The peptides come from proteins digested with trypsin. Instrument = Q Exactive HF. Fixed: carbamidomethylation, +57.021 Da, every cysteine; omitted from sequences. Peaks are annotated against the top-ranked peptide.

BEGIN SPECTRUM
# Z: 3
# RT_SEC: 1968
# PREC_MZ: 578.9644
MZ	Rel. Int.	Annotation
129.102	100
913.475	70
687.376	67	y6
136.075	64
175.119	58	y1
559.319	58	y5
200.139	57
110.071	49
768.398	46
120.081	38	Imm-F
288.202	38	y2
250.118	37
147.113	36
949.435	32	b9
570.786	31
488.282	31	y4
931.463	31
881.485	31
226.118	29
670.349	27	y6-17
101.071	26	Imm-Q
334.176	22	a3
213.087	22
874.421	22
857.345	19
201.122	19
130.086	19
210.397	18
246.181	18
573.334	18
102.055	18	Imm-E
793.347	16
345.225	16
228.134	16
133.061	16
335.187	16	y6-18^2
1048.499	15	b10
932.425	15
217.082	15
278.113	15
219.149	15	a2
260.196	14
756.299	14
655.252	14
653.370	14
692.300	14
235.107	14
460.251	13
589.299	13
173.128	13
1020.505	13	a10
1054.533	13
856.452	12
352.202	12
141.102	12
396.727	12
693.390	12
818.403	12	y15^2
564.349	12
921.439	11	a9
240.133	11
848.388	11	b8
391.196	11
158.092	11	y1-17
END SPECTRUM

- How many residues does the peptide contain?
  It contains 16 residues.

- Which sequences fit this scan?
  VFDRDGTGTVQAAELR
Match confidence: 0.99

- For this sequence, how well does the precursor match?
  m/z (calc) = 578.9638; error = +1.0 ppm.

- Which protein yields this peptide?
  Myosin-2 essential light chain-like (LOC116297489, A0A6P8I212, Actinia tenebrosa), residues 90 to 105.